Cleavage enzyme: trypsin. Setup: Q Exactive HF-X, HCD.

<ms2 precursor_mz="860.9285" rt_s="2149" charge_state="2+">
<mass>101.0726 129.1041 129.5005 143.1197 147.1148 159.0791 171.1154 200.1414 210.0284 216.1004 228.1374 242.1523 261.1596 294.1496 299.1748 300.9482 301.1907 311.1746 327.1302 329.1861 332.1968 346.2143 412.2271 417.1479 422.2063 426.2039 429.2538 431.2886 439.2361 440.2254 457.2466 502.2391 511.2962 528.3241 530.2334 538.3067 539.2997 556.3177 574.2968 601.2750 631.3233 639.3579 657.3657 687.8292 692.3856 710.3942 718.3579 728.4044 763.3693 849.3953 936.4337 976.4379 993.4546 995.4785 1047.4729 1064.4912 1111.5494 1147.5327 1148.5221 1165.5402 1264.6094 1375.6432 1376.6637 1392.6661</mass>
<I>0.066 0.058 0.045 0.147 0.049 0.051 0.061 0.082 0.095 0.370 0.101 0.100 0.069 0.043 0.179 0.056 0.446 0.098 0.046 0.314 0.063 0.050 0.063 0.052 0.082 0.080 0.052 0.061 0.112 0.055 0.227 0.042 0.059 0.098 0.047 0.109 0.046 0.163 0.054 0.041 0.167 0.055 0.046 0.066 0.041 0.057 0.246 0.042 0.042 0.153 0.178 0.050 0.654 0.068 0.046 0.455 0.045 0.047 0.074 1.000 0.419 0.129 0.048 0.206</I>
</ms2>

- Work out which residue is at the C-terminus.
  K, lysine.

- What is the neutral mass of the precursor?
  Applying (m/z − 1.00728) × 2 yields 1719.842 Da.

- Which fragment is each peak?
  - y1 +K, 147.1148
- y5, 574.2968
- y6 +G, 631.3233
- y7 +S, 718.3579
- y8 +M, 849.3953
- y9 +S, 936.4337
- y10 +G, 993.4546
- y11 +A, 1064.4912
- y12 +T, 1165.5402
- y13 +V, 1264.6094
- y14 +Q, 1392.6661
- b2 +SA, 159.0791
- b3 +G, 216.1004
- b4 +I, 329.1861
- b5 +Q, 457.2466
- b6 +V, 556.3177
- b7 +T, 657.3657
- b8 +A, 728.4044
- y1-H2O, 129.1041
- y11-NH3, 1047.4729
- y12-NH3, 1148.5221
- y14-NH3, 1375.6432
- y14-H2O^2, 687.8292
- b4-H2O, 311.1746
- b5-H2O, 439.2361
- b6-H2O, 538.3067
- b7-H2O, 639.3579
- b8-H2O, 710.3942
- a4, 301.1907
- a5, 429.2538
- a6, 528.3241
- int. GI-CO, 143.1197
- int. GI, 171.1154
- int. QV-CO, 200.1414
- int. QV, 228.1374
- int. IQ, 242.1523
- int. GIQ, 299.1748
- Q immonium, 101.0726

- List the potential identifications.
  1) SAGIQVTAGSMSGGNQQK (0.99)

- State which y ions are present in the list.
  y1, y5, y6, y7, y8, y9, y10, y11, y12, y13 and y14.

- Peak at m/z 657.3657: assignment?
  For m/z 657.3657, the assignment is b7: the first 7 residues (SAGIQVT), charge 1+.

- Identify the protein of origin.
  ABC transporter ATP-binding protein (KII88_00295, A0AB35FVX3, Leuconostoc gelidum), residues 395 to 412; it is shared, with other genes numbering 2.

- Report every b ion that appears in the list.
  b2, b3, b4, b5, b6, b7 and b8.